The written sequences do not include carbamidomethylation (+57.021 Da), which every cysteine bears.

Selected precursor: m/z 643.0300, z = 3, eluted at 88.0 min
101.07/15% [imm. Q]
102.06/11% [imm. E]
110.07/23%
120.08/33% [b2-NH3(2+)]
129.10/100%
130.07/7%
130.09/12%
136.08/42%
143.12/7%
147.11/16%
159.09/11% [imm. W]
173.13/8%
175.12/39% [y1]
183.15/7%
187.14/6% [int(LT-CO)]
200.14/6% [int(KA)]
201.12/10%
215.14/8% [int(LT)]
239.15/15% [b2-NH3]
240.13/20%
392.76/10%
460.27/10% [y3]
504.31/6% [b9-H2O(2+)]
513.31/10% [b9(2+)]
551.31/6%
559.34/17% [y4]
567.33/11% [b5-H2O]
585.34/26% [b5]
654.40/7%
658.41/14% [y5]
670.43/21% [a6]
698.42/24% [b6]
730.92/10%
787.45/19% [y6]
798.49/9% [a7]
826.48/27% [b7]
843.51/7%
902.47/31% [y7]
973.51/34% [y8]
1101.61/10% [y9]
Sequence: VRDLTIQKADEVVWVR - 99%
Modifications: none | Formula: C86H143N25O25 | Mass error: -0.3 ppm | Source protein: Aspartate--tRNA ligase, cytoplasmic (DARS1, P14868) | Protein positions: 48-63

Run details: Species of origin: Homo sapiens. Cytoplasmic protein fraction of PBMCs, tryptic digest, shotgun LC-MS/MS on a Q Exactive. The sample: material: peripheral blood mononuclear cells; treatment: inflammatory stimulation plus dexamethasone; extract: cytoplasmic proteins. The peptides result from digestion with trypsin. How were the ions fragmented? By HCD.